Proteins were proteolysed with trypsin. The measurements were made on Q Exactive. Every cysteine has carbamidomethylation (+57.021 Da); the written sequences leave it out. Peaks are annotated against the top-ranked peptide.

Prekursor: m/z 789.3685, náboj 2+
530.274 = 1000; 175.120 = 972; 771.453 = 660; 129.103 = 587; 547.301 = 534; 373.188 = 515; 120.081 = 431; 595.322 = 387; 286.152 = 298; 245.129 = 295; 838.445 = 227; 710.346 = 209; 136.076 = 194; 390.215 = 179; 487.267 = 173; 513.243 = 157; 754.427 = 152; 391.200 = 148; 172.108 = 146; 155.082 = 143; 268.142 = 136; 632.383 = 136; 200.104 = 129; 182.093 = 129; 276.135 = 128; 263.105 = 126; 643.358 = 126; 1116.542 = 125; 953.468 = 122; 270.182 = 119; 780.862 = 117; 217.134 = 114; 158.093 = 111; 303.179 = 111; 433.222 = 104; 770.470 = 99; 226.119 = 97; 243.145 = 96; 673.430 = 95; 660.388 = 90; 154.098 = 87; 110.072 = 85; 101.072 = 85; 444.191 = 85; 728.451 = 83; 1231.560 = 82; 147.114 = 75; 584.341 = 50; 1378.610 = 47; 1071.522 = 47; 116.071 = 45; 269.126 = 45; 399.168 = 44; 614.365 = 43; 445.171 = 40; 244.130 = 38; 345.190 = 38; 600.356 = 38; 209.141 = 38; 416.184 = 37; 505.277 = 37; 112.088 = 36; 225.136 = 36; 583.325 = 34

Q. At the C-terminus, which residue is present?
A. R, arginine.

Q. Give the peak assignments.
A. 175.120 = y1 +R | 595.322 = y5 | 710.346 = y6 +D | 838.445 = y7 +K | 953.468 = y8 +D | 1116.542 = y9 +Y | 1231.560 = y10 +D | 1378.610 = y11 +F | 200.104 = b2 +QA | 158.093 = y1-NH3 | 182.093 = b2-H2O | 444.191 = b4-H2O | 445.171 = b4-NH3 | 101.072 = a1 | 172.108 = a2 | 780.862 = parent-NH3++ | 112.088 = imm(R-NH3) | 120.081 = imm(F) | 136.076 = imm(Y)

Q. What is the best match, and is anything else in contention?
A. QAFDYDKDGTYVR
Chance of being right: 0.99

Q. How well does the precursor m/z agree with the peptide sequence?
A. Theory gives m/z 789.3652; the error is then +4.2 ppm.

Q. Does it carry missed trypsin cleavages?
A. missed=1; after K7.